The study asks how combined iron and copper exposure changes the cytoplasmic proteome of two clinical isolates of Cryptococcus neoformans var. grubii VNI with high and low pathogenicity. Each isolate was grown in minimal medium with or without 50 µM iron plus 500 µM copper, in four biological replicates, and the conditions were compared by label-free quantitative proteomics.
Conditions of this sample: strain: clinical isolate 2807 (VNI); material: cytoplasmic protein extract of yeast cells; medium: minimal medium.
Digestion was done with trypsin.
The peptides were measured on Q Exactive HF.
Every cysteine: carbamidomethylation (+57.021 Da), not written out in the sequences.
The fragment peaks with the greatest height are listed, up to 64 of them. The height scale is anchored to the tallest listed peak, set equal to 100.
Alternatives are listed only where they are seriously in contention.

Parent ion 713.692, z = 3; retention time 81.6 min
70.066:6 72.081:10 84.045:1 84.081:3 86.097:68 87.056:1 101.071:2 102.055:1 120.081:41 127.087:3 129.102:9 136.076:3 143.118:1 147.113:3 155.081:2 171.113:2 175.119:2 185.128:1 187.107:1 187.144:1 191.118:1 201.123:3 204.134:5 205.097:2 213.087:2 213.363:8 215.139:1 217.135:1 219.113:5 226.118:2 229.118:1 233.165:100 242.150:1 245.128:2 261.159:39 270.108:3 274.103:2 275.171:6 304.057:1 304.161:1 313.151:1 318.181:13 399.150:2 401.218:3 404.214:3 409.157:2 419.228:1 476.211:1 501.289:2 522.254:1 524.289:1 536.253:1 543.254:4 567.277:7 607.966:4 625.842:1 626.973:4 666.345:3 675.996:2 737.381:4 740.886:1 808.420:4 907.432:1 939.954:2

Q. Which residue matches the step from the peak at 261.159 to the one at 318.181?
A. The residue matching the gap of 57.022 is glycine (G), residue mass 57.021.

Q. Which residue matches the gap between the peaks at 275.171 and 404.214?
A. The match is glutamate (E): gap 129.043, residue mass 129.043.

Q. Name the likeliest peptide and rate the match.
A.
* LFGPDETESNKLAAVYEAGK, almost certain, 99%

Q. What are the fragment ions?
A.
147.113 y1
204.134 y2
275.171 y3
404.214 y4
567.277 y5
666.345 y6
737.381 y7
808.420 y8
625.842 y12^2
740.886 y14^2
607.966 y17^3
939.954 y18^2
626.973 y18^3
675.996 y19^3
261.159 b2
318.181 b3
129.102 y1-H2O
187.107 y2-NH3
233.165 a2
127.087 internal-GP-CO
143.118 internal-AV-CO
155.081 internal-GP
171.113 internal-AV
185.128 internal-LA
205.097 internal-FG
213.087 internal-PD
242.150 internal-AAV
270.108 internal-GPD
399.150 internal-GPDE
70.066 imm P
72.081 imm V
84.045 imm E-H2O
84.081 imm K-NH3
86.097 imm L/I
87.056 imm N
102.055 imm E
120.081 imm F
136.076 imm Y